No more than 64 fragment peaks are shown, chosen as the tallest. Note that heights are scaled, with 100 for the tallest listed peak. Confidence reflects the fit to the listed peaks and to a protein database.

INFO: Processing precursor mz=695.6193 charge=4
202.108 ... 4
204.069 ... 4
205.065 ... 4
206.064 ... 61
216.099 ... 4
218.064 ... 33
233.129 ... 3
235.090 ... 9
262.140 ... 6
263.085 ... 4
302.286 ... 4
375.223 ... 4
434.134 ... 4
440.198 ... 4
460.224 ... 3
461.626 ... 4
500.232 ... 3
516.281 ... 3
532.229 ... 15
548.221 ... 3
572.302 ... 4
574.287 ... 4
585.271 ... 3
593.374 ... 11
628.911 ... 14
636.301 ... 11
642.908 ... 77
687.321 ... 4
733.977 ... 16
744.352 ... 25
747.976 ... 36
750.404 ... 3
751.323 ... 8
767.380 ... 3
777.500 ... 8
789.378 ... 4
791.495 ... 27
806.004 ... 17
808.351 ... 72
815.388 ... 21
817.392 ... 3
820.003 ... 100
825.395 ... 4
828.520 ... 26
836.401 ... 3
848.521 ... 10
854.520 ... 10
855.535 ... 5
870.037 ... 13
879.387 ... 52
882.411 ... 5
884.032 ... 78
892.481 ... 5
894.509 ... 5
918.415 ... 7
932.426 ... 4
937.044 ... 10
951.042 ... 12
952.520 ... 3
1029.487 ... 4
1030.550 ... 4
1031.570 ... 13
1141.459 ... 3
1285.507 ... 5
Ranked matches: {"KVGYKPAKIPFVPISGW(+31.99)AGDNM(+15.99)IDK": 0.35}
Measured neutral mass: 2778.448 Da
Annotation: {"y2": 262.140, "y3": 375.223, "y8 2+": 440.198, "y5-CH4SO": 572.302, "y5": 636.301, "y7-CH4SO": 744.352, "y6": 751.323, "y7": 808.351, "y8-CH4SO": 815.388, "b8-H2O": 854.520, "y8": 879.387, "b17 2+": 951.042}

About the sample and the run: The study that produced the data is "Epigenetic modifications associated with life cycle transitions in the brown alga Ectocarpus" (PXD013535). The sample was sourced from Ectocarpus siliculosus. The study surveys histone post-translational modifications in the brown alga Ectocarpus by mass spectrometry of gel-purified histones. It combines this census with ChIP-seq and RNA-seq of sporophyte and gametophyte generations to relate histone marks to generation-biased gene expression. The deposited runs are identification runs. Sample conditions: strain: Ec32; material: histones from isolated nuclei; extract: acid-extracted histones, SDS-PAGE gel band, protease digest. Protease for the digest: trypsin. Instrument and fragmentation method: Q Exactive HF-X, HCD.